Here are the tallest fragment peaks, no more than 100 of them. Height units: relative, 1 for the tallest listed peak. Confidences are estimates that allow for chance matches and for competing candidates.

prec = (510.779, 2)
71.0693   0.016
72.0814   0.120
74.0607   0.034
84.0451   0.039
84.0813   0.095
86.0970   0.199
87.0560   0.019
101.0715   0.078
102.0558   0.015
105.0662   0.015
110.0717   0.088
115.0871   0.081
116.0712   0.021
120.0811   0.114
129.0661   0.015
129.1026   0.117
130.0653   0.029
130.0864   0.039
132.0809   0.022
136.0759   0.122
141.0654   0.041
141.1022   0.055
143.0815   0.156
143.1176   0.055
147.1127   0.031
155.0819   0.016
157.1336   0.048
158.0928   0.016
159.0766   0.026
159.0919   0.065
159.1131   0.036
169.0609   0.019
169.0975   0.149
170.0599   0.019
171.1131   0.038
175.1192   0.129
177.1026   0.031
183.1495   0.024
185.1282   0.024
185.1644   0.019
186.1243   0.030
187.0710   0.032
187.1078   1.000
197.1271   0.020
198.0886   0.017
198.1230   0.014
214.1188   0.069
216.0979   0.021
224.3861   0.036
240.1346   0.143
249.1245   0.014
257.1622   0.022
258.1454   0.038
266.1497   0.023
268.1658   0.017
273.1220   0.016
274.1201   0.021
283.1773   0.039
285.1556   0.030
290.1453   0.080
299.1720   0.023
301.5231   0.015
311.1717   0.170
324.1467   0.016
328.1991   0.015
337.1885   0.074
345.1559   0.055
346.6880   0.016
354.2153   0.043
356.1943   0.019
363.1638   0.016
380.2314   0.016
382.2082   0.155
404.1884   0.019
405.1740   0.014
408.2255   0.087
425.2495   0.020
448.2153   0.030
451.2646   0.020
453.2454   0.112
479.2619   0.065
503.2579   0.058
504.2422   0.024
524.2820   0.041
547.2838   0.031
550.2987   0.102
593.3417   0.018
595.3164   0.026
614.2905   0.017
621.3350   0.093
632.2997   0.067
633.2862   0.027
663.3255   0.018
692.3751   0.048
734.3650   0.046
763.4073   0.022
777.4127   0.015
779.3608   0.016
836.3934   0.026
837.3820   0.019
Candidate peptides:
  AAAPAPAAAAAPA: 0.99
Mods: none
Chemical formula: C45H73N13O14
Intensity explained: 49%
Organism: Streptomyces peucetius
Observed mass: 1019.543 Da
Termini: one end was not made by the enzyme
Stretches of unproven order: P12-A13
Peak identities: y2 187.11, y3 258.15, b2 143.08, b3 214.12, b4 311.17, b5 382.21, b6 479.26, b7 550.30, b8 621.34, b9 692.38, b10 763.41, y2-H2O 169.10, y3-H2O 240.13, a2 115.09, a3 186.12, a4 283.18, a5 354.22, a6 451.26, a8 593.34, int(PAP) 266.15, int(AAAA) 285.16, int(APAP) 337.19, int(PAPAA) 408.23, int(PAAAAA) 453.25

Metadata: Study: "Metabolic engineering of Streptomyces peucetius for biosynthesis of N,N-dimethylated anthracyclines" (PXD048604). The biological source of the sample is Streptomyces peucetius subsp. caesius. Enzyme: trypsin. Peptides were fragmented with HCD and the spectra were recorded on Q Exactive HF.